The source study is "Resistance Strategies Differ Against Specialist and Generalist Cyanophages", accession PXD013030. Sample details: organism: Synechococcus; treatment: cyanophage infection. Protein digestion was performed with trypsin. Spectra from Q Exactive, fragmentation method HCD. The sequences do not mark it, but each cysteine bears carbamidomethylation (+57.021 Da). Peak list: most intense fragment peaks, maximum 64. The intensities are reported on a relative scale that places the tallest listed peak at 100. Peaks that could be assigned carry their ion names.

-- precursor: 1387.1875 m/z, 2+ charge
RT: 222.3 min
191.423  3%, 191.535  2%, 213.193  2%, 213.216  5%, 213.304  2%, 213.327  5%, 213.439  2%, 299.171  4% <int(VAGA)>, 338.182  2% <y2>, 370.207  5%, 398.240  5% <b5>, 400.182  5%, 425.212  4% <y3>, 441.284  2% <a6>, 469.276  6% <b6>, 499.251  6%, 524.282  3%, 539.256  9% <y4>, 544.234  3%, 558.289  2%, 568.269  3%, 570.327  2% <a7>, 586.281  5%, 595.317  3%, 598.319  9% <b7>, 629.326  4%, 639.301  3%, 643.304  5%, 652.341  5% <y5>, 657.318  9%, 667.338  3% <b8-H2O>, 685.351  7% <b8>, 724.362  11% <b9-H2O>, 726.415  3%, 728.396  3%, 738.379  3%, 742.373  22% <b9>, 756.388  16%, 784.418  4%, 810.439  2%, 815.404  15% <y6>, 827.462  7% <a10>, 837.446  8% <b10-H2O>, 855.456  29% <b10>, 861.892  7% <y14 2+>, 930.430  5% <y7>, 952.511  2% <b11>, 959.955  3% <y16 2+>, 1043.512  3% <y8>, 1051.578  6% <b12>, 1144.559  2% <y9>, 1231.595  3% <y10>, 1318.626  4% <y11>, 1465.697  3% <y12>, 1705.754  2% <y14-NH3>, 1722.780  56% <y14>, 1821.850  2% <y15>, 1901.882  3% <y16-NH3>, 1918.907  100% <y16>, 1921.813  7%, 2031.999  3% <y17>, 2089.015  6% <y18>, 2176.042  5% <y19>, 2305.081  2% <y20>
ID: VVAGAAESGIPVPCFSSTLDYINSYR (very high, 99%)
Molecular formula: C123H189N31O40S; Monoisotopic mass: 2772.3429 Da; Mass error: +6.3 ppm; Share of listed intensity explained: 76%; Bonds covered: 19 of 25; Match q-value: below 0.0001; Observed mass: 2772.360 Da; Order taken from the database: V1-A5, P13-C14, Y25-R26